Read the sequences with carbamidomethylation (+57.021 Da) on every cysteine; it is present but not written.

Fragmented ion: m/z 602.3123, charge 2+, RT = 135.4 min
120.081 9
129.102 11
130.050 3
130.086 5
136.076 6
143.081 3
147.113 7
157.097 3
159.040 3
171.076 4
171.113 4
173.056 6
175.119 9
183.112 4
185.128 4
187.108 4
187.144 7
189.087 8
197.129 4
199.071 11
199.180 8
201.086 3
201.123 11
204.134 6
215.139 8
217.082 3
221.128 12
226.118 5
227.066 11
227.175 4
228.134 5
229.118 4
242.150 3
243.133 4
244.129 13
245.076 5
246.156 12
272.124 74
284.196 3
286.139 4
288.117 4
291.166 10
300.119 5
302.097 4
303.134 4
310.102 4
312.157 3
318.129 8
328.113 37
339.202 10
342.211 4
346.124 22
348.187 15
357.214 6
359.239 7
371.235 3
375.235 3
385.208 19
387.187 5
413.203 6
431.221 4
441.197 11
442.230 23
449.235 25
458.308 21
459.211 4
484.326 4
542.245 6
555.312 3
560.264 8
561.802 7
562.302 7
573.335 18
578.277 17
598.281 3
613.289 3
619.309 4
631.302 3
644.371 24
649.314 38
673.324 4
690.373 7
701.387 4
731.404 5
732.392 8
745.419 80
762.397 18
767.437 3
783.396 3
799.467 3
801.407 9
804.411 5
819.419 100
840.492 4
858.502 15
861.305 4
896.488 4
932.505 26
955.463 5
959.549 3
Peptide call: [Carbamyl]-DIIGLAETGSGK (0.99)
Mods: carbamylation on the N-terminus
Monoisotopic mass: 1202.6143 Da
Intensity explained: 46%
Backbone bonds with an ion: 11 of 11
Protein: Probable ATP-dependent RNA helicase DDX47 (DDX47, Q9H0S4)
Position in protein: 63-74
Taxon: Homo sapiens
Precursor neutral mass: 1202.610 Da
Stretches of unproven order: none
Peak labels:
129.102,y1-H2O
130.086,y1-NH3
147.113,y1
159.040,b1
171.113,internal-IG
185.128,internal-LA
187.108,y2-NH3
199.180,internal-II-CO
201.086,internal-AE
204.134,y2
227.175,internal-II
242.150,internal-GLA
244.129,a2
272.124,b2
284.196,internal-IIG
288.117,internal-ETG
291.166,y3
348.187,y4
357.214,a3
385.208,b3
431.221,y5-H2O
442.230,b4
449.235,y5
555.312,b5
560.264,y6-H2O
578.277,y6
631.302,y7-H2O
649.314,y7
762.397,y8
801.407,y9-H2O
819.419,y9
932.505,y10

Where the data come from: Organism of origin: Homo sapiens. Proteolysis was carried out with trypsin. Fragmentation = HCD.